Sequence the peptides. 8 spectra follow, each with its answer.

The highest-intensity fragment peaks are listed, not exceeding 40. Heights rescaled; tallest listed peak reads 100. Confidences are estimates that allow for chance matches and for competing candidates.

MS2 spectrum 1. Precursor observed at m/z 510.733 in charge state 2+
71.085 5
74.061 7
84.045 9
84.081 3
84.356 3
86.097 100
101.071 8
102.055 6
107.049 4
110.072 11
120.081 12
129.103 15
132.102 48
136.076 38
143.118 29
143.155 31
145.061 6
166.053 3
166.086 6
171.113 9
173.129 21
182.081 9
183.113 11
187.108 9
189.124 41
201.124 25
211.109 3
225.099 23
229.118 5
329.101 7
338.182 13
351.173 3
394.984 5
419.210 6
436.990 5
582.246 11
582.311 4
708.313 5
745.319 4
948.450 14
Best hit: SHLEDYSGL
How sure: probable
Ions assigned:
71.085 5 unassigned
74.061 7 unassigned
84.045 9 Imm-E-18
84.081 3 unassigned
84.356 3 unassigned
86.097 100 Imm-L/I
101.071 8 unassigned
102.055 6 Imm-E
107.049 4 unassigned
110.072 11 Imm-H
120.081 12 unassigned
129.103 15 unassigned
132.102 48 y1
136.076 38 Imm-Y
143.118 29 unassigned
143.155 31 unassigned
145.061 6 int SG
166.053 3 unassigned
166.086 6 unassigned
171.113 9 y2-18
173.129 21 unassigned
182.081 9 unassigned
183.113 11 unassigned
187.108 9 unassigned
189.124 41 y2
201.124 25 unassigned
211.109 3 unassigned
225.099 23 b2
229.118 5 unassigned
329.101 7 unassigned
338.182 13 b3
351.173 3 unassigned
394.984 5 unassigned
419.210 6 unassigned
436.990 5 unassigned
582.246 11 b5
582.311 4 unassigned
708.313 5 unassigned
745.319 4 b6
948.450 14 unassigned

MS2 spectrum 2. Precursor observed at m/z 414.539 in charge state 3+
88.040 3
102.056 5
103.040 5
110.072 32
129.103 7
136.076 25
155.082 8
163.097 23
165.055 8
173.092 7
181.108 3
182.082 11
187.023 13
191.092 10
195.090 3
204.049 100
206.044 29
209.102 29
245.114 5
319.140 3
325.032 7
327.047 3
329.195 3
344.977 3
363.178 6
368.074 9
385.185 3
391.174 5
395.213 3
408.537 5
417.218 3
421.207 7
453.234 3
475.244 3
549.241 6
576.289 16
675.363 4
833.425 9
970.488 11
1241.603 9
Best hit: EAAHGTVTRHY
How sure: confident
Ions assigned:
88.040 3 unassigned
102.056 5 a1
103.040 5 unassigned
110.072 32 Imm-H
129.103 7 unassigned
136.076 25 Imm-Y
155.082 8 unassigned
163.097 23 unassigned
165.055 8 unassigned
173.092 7 a2
181.108 3 unassigned
182.082 11 y1
187.023 13 unassigned
191.092 10 unassigned
195.090 3 unassigned
204.049 100 unassigned
206.044 29 unassigned
209.102 29 unassigned
245.114 5 unassigned
319.140 3 y2
325.032 7 unassigned
327.047 3 unassigned
329.195 3 unassigned
344.977 3 unassigned
363.178 6 unassigned
368.074 9 unassigned
385.185 3 unassigned
391.174 5 b4-18
395.213 3 unassigned
408.537 5 precursor-18^3
417.218 3 y7^2
421.207 7 unassigned
453.234 3 b9-18^2
475.244 3 y3
549.241 6 b6-18
576.289 16 y4
675.363 4 y5
833.425 9 y7
970.488 11 y8
1241.603 9 precursor

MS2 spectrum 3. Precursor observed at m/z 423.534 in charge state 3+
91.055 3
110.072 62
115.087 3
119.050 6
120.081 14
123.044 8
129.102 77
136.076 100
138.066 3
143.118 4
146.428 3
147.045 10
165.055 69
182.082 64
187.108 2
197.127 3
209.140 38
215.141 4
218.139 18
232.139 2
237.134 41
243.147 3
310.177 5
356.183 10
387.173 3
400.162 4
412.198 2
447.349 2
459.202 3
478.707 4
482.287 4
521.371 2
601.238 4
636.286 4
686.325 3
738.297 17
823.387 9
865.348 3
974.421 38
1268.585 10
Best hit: HVHFDHSGGLY
How sure: confident
From protein: Acyl-coenzyme A thioesterase MBLAC2 (MBLAC2, Q68D91); Location: 83-93
Ions assigned:
91.055 3 unassigned
110.072 62 Imm-H
115.087 3 unassigned
119.050 6 unassigned
120.081 14 Imm-F
123.044 8 unassigned
129.102 77 unassigned
136.076 100 Imm-Y
138.066 3 unassigned
143.118 4 unassigned
146.428 3 unassigned
147.045 10 unassigned
165.055 69 unassigned
182.082 64 y1
187.108 2 unassigned
197.127 3 unassigned
209.140 38 a2
215.141 4 unassigned
218.139 18 unassigned
232.139 2 unassigned
237.134 41 b2
243.147 3 unassigned
310.177 5 unassigned
356.183 10 b3-18
387.173 3 b6^2
400.162 4 int HFD
412.198 2 unassigned
447.349 2 unassigned
459.202 3 b8^2
478.707 4 b9-18^2
482.287 4 unassigned
521.371 2 unassigned
601.238 4 unassigned
636.286 4 b5
686.325 3 unassigned
738.297 17 unassigned
823.387 9 unassigned
865.348 3 unassigned
974.421 38 b9
1268.585 10 precursor

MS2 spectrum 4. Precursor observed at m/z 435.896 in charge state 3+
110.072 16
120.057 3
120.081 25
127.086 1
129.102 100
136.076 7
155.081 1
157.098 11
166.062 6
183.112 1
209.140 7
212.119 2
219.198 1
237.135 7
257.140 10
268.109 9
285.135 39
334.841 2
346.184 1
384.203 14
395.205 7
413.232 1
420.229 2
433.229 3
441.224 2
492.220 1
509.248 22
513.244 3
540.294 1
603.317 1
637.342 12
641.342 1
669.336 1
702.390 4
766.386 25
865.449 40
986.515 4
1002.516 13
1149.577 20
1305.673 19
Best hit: GVFHVEKNGRY
How sure: confident
From protein: CD44 antigen (CD44, P16070); Location: 32-42
Ions assigned:
110.072 16 Imm-H
120.057 3 unassigned
120.081 25 Imm-F
127.086 1 unassigned
129.102 100 a2
136.076 7 Imm-Y
155.081 1 unassigned
157.098 11 b2
166.062 6 unassigned
183.112 1 unassigned
209.140 7 int HV-28
212.119 2 unassigned
219.198 1 unassigned
237.135 7 int HV
257.140 10 int FH-28
268.109 9 unassigned
285.135 39 int FH
334.841 2 y8^3
346.184 1 unassigned
384.203 14 int VFH
395.205 7 y3
413.232 1 a4
420.229 2 unassigned
433.229 3 y7^2
441.224 2 b4
492.220 1 y4-17
509.248 22 y4
513.244 3 int FHVE
540.294 1 b5
603.317 1 unassigned
637.342 12 y5
641.342 1 a6
669.336 1 b6
702.390 4 unassigned
766.386 25 y6
865.449 40 y7
986.515 4 unassigned
1002.516 13 y8
1149.577 20 y9
1305.673 19 precursor

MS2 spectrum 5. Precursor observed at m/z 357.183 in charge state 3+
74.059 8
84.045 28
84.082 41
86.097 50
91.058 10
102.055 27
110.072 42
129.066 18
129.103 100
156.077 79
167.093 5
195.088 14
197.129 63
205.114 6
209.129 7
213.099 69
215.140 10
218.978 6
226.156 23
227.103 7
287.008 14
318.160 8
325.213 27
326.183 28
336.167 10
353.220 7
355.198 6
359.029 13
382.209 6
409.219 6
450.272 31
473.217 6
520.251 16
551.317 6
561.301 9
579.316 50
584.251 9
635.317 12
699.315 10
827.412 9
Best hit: EIKPEM(+15.99)IGH
How sure: confident
From protein: Small ribosomal subunit protein uS19 (RPS15, P62841); Location: 106-114
Ions assigned:
74.059 8 unassigned
84.045 28 Imm-E-18
84.082 41 Imm-K-17
86.097 50 Imm-L/I
91.058 10 unassigned
102.055 27 a1
110.072 42 Imm-H
129.066 18 unassigned
129.103 100 unassigned
156.077 79 y1
167.093 5 unassigned
195.088 14 y2-18
197.129 63 unassigned
205.114 6 unassigned
209.129 7 unassigned
213.099 69 y2
215.140 10 a2
218.978 6 unassigned
226.156 23 int KP
227.103 7 int PE
287.008 14 unassigned
318.160 8 unassigned
325.213 27 unassigned
326.183 28 y3
336.167 10 unassigned
353.220 7 b3-18
355.198 6 int KPE
359.029 13 unassigned
382.209 6 unassigned
409.219 6 y4-64
450.272 31 b4-18
473.217 6 y4
520.251 16 unassigned
551.317 6 unassigned
561.301 9 unassigned
579.316 50 b5-18
584.251 9 y5-18
635.317 12 y6-64
699.315 10 y6
827.412 9 y7

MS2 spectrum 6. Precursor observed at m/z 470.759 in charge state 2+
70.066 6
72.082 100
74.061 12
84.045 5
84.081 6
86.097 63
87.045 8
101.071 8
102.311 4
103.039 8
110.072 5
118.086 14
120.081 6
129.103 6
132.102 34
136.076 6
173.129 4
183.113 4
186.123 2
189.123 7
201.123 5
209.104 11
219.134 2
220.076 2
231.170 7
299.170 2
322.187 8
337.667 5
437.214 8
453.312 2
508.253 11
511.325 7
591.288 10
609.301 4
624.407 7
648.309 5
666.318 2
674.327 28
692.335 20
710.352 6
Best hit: AHLDATTVL
How sure: confident
From protein: ATP synthase F(1) complex subunit beta, mitochondrial (ATP5F1B, P06576); Location: 377-385
Ions assigned:
70.066 6 unassigned
72.082 100 Imm-V
74.061 12 Imm-T
84.045 5 unassigned
84.081 6 unassigned
86.097 63 Imm-L/I
87.045 8 unassigned
101.071 8 unassigned
102.311 4 unassigned
103.039 8 unassigned
110.072 5 Imm-H
118.086 14 unassigned
120.081 6 unassigned
129.103 6 unassigned
132.102 34 y1
136.076 6 unassigned
173.129 4 int TV-28
183.113 4 int TV-18
186.123 2 unassigned
189.123 7 unassigned
201.123 5 int TV
209.104 11 b2
219.134 2 unassigned
220.076 2 unassigned
231.170 7 y2
299.170 2 unassigned
322.187 8 b3
337.667 5 unassigned
437.214 8 b4
453.312 2 unassigned
508.253 11 b5
511.325 7 unassigned
591.288 10 b6-18
609.301 4 b6
624.407 7 unassigned
648.309 5 unassigned
666.318 2 unassigned
674.327 28 unassigned
692.335 20 b7-18
710.352 6 b7

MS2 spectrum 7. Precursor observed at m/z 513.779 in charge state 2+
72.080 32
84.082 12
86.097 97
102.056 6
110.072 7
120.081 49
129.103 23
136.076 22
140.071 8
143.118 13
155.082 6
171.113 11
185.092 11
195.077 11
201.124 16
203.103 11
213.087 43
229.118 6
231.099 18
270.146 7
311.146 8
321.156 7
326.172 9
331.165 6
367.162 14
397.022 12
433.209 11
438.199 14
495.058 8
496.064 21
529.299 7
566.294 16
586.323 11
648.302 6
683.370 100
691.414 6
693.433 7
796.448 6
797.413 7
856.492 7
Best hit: ETIPGPDAKV
How sure: probable
From protein: Ribonuclease H2 subunit C (RNASEH2C, Q8TDP1); Location: 135-144
Ions assigned:
72.080 32 Imm-V
84.082 12 Imm-K-17
86.097 97 Imm-L/I
102.056 6 a1
110.072 7 unassigned
120.081 49 unassigned
129.103 23 unassigned
136.076 22 unassigned
140.071 8 unassigned
143.118 13 unassigned
155.082 6 int PG
171.113 11 unassigned
185.092 11 unassigned
195.077 11 unassigned
201.124 16 unassigned
203.103 11 a2
213.087 43 b2-18
229.118 6 unassigned
231.099 18 b2
270.146 7 unassigned
311.146 8 unassigned
321.156 7 unassigned
326.172 9 b3-18
331.165 6 unassigned
367.162 14 int PGPD
397.022 12 unassigned
433.209 11 unassigned
438.199 14 int PGPDA
495.058 8 unassigned
496.064 21 unassigned
529.299 7 y5
566.294 16 int PGPDAK
586.323 11 y6
648.302 6 unassigned
683.370 100 y7
691.414 6 unassigned
693.433 7 unassigned
796.448 6 y8
797.413 7 unassigned
856.492 7 unassigned

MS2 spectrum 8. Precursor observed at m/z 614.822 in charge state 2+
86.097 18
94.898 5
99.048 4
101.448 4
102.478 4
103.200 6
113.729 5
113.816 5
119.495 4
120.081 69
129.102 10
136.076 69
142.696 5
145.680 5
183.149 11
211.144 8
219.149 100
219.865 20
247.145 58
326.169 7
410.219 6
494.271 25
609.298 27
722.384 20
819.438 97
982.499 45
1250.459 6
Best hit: FVYPLDFART
How sure: probable
Ions assigned:
86.097 18 Imm-L/I
94.898 5 unassigned
99.048 4 unassigned
101.448 4 unassigned
102.478 4 unassigned
103.200 6 unassigned
113.729 5 unassigned
113.816 5 unassigned
119.495 4 unassigned
120.081 69 Imm-F
129.102 10 unassigned
136.076 69 Imm-Y
142.696 5 unassigned
145.680 5 unassigned
183.149 11 int PL-28
211.144 8 int PL
219.149 100 a2
219.865 20 unassigned
247.145 58 b2
326.169 7 int PLD
410.219 6 y7^2
494.271 25 y4
609.298 27 y5
722.384 20 y6
819.438 97 y7
982.499 45 y8
1250.459 6 unassigned

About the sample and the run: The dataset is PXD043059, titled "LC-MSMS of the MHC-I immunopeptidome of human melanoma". Sample from Homo sapiens. The experiment did not involve protease digestion of the sample. The mass spectrometer was orbitrap.